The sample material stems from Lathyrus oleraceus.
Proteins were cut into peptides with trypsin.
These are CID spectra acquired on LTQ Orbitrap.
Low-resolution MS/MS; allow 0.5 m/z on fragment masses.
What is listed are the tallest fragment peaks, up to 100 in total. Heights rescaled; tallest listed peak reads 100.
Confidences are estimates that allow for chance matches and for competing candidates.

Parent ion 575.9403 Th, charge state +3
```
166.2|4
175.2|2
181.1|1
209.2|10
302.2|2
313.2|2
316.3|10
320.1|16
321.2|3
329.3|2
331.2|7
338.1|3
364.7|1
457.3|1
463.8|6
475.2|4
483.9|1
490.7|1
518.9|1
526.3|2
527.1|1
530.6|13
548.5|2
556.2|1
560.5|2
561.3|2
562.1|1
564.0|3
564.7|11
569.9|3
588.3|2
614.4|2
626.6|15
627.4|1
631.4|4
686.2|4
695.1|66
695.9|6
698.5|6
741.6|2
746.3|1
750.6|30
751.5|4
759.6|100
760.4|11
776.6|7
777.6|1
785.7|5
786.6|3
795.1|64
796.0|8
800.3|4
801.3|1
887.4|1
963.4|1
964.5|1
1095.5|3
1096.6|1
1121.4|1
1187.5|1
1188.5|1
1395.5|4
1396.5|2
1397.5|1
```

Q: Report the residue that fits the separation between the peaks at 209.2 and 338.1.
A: Measured gap 128.9 versus residue mass 129.0: a match to glutamate (E).

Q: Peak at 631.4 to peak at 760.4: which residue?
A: It works out to 129.0, which fits glutamate (E) (residue mass 129.0).

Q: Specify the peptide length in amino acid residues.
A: The peptide is 15 residues long.

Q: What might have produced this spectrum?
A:
#1 HAEHISAYGEGNERR (0.99)

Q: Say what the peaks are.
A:
759.6  y(13)(2+)
695.1  y(12)(2+)
795.1  y(14)(2+)
750.6  y(13)-H2O(2+)
320.1  b(3)-H2O
626.6  y(11)(2+)
530.6  y(14)(3+)
760.4  y(6)
209.2  b(2)
316.3  y(5)(2+)
776.6  b(14)(2+)
331.2  y(2)
698.5  b(13)(2+)
463.8  y(12)(3+)
1395.5  b(13)
166.2  y(2)(2+)
631.4  y(5)
475.2  b(4)
338.1  b(3)
569.9  y(10)(2+)
1095.5  b(10)
1396.5  b(13) isotope
313.2  y(2)-H2O
548.5  b(10)(2+)
526.3  y(9)(2+)
588.3  b(5)
1096.6  b(10) isotope